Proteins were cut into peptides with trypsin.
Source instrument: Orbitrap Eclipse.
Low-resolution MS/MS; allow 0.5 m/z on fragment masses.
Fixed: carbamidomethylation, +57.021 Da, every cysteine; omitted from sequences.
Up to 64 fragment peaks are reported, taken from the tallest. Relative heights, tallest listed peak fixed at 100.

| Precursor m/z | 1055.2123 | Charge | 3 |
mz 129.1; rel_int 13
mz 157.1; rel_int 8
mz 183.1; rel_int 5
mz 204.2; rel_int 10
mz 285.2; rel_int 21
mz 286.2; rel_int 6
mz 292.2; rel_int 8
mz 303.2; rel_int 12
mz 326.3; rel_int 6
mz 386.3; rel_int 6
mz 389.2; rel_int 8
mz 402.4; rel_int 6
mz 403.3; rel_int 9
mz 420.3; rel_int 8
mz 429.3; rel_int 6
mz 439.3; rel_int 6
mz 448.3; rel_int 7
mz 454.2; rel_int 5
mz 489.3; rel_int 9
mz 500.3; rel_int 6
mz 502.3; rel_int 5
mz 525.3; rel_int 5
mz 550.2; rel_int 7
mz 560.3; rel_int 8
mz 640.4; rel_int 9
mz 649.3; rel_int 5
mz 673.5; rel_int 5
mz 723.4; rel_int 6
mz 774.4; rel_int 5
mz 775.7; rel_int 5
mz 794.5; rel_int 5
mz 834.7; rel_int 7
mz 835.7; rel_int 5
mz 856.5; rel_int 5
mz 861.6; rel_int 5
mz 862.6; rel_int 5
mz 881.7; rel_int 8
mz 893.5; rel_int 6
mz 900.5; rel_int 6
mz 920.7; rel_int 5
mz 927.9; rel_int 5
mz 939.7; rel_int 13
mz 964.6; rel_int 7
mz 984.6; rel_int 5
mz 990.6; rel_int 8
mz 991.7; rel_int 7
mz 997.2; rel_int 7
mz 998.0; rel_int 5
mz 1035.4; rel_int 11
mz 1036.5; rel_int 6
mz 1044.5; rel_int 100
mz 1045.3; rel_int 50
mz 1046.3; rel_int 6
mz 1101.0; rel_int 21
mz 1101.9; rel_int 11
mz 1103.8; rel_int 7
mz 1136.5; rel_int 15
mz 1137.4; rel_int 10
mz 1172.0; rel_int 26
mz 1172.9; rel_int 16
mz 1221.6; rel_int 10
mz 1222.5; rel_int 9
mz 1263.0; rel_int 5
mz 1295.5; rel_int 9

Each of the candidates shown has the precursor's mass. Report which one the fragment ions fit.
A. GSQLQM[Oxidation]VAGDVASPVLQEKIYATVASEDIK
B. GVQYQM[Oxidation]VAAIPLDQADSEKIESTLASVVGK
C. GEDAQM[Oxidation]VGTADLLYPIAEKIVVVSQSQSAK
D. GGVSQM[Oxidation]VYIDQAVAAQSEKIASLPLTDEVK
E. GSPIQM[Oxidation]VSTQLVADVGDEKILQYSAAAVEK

The answer is B.

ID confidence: 0.99
Ion assignments: 1044.5 y20^2 | 1172.0 y23^2 | 1101.0 y21^2 | 285.2 b3 or y3-H2O | 1136.5 y22^2 | 129.1 a2 or y1-H2O | 303.2 y3 | 204.2 y2 | 1221.6 y24^2 | 489.3 y5 | 157.1 b2 | 420.3 a4 | 560.3 y6 | 990.6 y10 | 881.7 y17^2 | 964.6 b9 | 448.3 b4 | 723.4 b6 | 402.4 y4 | 794.5 a7 | 861.6 y9 | 774.4 y8 | 673.5 y7